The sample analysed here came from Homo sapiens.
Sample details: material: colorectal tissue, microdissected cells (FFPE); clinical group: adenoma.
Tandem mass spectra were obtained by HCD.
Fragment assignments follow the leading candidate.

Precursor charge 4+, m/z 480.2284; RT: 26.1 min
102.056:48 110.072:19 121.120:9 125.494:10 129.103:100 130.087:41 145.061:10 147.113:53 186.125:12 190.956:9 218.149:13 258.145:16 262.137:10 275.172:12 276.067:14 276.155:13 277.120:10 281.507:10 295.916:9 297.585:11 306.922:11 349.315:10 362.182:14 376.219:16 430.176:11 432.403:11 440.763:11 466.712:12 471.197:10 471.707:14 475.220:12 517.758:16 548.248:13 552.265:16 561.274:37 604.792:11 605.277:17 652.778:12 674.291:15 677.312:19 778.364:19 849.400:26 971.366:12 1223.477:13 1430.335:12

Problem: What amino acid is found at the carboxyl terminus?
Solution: Lysine [K].

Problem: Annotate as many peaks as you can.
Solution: 147.11 y1 +K, 218.15 y2 +A, 275.17 y3 +G, 376.22 y4 +T, 677.31 y7 +GDE, 778.36 y8 +T, 849.40 y9 +A, 517.76 y11^2 +GK, 561.27 y12^2 +S, 604.79 y13^2 +S, 471.20 b10^2, 129.10 y1-H2O, 130.09 y1-NH3, 258.15 y3-NH3, 552.27 y12-H2O^2, 362.18 b3-H2O, 548.25 b5-H2O, 605.28 b6-H2O, 102.06 a1, 145.06 GS internal, 186.13 GK internal, 110.07 immonium H

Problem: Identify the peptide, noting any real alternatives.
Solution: ELHGEGSSSGKATGDETGAK
Chance of being right: 99%